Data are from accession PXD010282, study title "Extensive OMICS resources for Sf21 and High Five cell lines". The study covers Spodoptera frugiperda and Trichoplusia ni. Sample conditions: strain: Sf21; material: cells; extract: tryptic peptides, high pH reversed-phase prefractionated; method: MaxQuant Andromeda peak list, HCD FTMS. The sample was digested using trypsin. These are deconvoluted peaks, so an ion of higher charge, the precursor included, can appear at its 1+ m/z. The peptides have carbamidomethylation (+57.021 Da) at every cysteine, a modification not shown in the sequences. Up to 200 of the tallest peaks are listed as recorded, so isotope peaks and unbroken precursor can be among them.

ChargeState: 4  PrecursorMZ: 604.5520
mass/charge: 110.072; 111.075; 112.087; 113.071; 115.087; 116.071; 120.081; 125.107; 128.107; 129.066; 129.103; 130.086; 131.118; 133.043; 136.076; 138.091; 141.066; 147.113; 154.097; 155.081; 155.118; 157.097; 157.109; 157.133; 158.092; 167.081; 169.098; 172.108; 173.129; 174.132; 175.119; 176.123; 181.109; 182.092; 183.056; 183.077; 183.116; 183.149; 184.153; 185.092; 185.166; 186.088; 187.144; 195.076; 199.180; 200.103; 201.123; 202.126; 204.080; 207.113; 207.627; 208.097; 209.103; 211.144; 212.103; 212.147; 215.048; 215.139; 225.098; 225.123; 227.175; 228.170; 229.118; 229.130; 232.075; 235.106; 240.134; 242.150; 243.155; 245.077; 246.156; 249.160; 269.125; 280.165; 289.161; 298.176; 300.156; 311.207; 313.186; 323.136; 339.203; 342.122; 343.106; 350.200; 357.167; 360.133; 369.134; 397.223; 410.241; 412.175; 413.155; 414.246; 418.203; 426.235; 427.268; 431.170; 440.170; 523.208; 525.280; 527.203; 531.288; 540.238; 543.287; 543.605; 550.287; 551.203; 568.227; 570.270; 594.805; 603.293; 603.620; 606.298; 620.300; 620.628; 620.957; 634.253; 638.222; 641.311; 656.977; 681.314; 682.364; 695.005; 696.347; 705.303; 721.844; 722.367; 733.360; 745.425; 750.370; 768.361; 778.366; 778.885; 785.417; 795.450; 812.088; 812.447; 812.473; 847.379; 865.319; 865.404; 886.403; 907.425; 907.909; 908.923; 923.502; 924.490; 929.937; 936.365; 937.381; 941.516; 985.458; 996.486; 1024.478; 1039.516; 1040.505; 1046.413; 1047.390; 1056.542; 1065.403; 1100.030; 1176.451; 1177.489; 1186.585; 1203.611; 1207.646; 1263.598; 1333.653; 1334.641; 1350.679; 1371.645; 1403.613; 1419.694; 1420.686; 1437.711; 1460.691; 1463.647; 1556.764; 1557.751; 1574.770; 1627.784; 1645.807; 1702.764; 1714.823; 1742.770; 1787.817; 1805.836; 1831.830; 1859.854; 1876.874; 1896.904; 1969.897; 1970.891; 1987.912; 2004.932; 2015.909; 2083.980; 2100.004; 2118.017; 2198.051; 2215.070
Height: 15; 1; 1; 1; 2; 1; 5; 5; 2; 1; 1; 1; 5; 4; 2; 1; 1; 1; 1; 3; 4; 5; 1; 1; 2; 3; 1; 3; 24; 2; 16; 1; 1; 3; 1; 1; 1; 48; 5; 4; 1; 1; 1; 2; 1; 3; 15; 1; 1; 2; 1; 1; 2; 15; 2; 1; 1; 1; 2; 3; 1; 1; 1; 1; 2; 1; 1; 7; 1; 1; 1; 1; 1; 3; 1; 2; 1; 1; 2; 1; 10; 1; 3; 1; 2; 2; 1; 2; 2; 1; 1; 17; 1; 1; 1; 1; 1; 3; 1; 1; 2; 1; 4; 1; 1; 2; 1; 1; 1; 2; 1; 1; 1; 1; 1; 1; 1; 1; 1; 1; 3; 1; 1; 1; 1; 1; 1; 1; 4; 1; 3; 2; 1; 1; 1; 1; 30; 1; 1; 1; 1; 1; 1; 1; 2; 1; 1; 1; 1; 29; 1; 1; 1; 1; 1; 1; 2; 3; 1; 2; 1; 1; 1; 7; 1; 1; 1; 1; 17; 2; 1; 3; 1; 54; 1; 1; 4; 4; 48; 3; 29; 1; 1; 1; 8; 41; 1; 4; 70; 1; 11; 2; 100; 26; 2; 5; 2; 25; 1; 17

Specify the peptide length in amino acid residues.
21 residues.

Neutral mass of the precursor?
2414.179 Da, from (m/z − 1.00728) × 4.

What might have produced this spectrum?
{"LSPLQACAHSFFDELREPAAR": "almost certain, 99%"}

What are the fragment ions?
y_1 175.119; y_2 246.156; y_4 414.246; y_4²⁺ 207.627; y_5 543.287; y_6²⁺ 350.200; y_7 812.473; y_8 941.516; y_9 1056.542; y_10 1203.611; y_11 1350.679; y_12 1437.711; y_13 1574.770; y_14 1645.807; y_15 1805.836; y_16 1876.874; y_17 2004.932; y_18 2118.017; y_19 2215.070; b_2 201.123; b_3 298.176; y_1-H2O 157.109; y_1-NH3 158.092; y_2-NH3 229.130; y_4-NH3 397.223; y_5-H2O 525.280; y_6-NH3 682.364; y_7-NH3 795.450; y_8-H2O 923.502; y_8-NH3 924.490; y_9-NH3 1039.516; y_10-NH3 1186.585; y_11-NH3 1333.653; y_12-H2O 1419.694; y_13-H2O 1556.764; y_13-H2O²⁺ 778.885; y_14-H2O 1627.784; y_15-H2O 1787.817; y_16-NH3 1859.854; y_16-H2O²⁺ 929.937; y_17-NH3 1987.912; y_18-H2O 2100.004; y_19-NH3 2198.051; b_3-H2O 280.165; a_2 173.129; internal SP-CO 157.097; internal SP-H2O 167.081; internal PA 169.098; internal QA-CO 172.108; internal AH-CO 181.109; internal PL-CO 183.149; internal SP 185.092; internal QA 200.103; internal AC-CO 204.080; internal SF-CO 207.113; internal AH 209.103; internal PL 211.144; internal HS 225.098; internal AC 232.075; internal SF 235.106; internal PAA 240.134; internal LQ 242.150; internal DE 245.077; internal LQA 313.186; internal PLQ 339.203; internal QAC 360.133; internal CAH 369.134; internal PLQA 410.241; internal SPLQ 426.235; internal QACA 431.170; internal ACAH 440.170; internal PLQAC 570.270; internal PLQACA 641.311; immonium H 110.072; immonium R-NH3 112.087; immonium F 120.081; immonium C(cam) 133.043; immonium H iso1 111.075; a_2 iso1 174.132; y_1 iso1 176.123; internal PL-CO iso1 184.153; b_2 iso1 202.126; internal PL iso1 212.147; internal LQ iso1 243.155; y_12-H2O iso1 1420.686

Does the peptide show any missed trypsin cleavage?
Number missed: 1, directly after R16.

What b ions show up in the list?
b2 and b3.

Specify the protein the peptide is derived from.
Glycogen synthase kinase-3 beta isoform X1 (LOC118281911, A0A9R0DKK1, Spodoptera frugiperda), residues 395 to 415 (shared; other genes: 3).

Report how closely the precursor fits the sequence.
The computed m/z is 604.5523; the error is therefore -0.5 ppm.